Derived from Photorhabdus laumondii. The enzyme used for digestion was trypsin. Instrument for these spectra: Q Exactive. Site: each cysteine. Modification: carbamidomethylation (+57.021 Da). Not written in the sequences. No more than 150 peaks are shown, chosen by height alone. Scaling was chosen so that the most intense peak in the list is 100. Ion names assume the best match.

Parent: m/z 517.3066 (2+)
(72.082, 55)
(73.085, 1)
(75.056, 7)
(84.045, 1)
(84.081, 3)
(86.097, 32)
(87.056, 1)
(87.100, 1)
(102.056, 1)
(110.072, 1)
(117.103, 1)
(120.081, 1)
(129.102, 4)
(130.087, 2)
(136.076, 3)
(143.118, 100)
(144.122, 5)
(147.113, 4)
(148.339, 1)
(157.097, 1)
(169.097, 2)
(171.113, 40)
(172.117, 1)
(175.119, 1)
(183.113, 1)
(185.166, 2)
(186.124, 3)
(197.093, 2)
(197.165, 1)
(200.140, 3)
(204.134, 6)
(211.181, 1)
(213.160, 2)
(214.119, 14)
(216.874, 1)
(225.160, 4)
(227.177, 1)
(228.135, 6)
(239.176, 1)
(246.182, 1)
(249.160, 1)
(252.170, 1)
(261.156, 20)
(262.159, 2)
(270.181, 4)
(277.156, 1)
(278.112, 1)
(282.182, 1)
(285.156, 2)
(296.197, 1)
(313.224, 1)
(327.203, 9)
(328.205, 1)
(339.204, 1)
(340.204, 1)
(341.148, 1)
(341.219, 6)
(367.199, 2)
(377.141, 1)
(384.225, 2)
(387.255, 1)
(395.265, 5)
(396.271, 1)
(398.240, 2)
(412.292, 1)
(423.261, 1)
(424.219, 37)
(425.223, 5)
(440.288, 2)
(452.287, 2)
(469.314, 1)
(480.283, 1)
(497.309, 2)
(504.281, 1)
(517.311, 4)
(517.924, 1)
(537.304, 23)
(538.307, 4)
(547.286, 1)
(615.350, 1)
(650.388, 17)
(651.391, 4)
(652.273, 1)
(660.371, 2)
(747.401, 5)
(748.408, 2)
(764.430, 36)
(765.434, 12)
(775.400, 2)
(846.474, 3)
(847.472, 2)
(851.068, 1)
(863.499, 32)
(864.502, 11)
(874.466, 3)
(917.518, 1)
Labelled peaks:
147.113: y1
204.134: y2
261.156: y3
424.219: y4
537.304: y5
650.388: y6
764.430: y7
863.499: y8
171.113: b2
270.181: b3
384.225: b4
497.309: b5
129.102: y1-H2O
130.087: y1-NH3
186.124: y2-H2O
747.401: y7-NH3
846.474: y8-NH3
252.170: b3-H2O
367.199: b4-NH3
480.283: b5-NH3
143.118: a2
469.314: a5
517.311: prec++
185.166: int. IV-CO
200.140: int. NL-CO
213.160: int. IV
214.119: int. VN
227.177: int. LL
228.135: int. NL
249.160: int. LY-CO
277.156: int. LY
278.112: int. YGG
327.203: int. IVN
341.219: int. NLL
440.288: int. IVNL
504.281: int. NLLY
72.082: imm. V
84.081: imm. K-NH3
86.097: imm. L/I
87.056: imm. N
136.076: imm. Y
73.085: imm. V 13C
87.100: imm. L/I 13C
144.122: a2 13C
172.117: b2 13C
262.159: y3 13C
328.205: int. IVN 13C
425.223: y4 13C
538.307: y5 13C
651.391: y6 13C
748.408: y7-NH3 13C
765.434: y7 13C
847.472: y8-NH3 13C
864.502: y8 13C
Top hit: GIVNLLYGGK
Estimated confidence: confident, 99%
Runners-up: n/a
Modified residues: none | Calculated mass: 1032.5968 Da | Bond coverage: 8 of 9 | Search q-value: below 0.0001 | Protein match: Protein translocase subunit SecD (secD, A0A6L9JLN6) | Protein positions: 599-608 | Observed mass: 1032.599 Da | Stretches of unproven order: G1-I2